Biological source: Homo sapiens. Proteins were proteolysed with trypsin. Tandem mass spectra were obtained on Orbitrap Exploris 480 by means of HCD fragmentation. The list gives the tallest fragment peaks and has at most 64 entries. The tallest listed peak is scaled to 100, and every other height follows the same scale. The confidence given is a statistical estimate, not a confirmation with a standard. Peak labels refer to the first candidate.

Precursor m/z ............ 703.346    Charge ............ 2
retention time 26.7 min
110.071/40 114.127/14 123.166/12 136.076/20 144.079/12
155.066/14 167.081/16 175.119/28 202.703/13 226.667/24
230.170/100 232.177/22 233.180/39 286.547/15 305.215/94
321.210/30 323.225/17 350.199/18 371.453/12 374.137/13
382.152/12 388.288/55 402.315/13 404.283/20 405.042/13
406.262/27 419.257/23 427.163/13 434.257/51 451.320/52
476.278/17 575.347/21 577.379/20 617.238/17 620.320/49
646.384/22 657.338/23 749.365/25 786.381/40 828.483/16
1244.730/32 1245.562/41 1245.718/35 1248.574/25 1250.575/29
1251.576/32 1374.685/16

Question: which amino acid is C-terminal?
Lysine, written K.

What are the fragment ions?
{"y1+ +K[TMTpro]": 451.320, "y3+ +GC[Methylthio]": 657.338, "y4+ +E": 786.381, "b1+ +[TMTpro]-E": 434.257, "b3+ +AD": 620.320, "b4+ +E": 749.365, "a1+": 406.262, "intact tag": 305.215}

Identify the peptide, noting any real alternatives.
[TMTpro]-EADEGC[Methylthio]K[TMTpro] (fairly high)

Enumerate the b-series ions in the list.
b1, b3 and b4.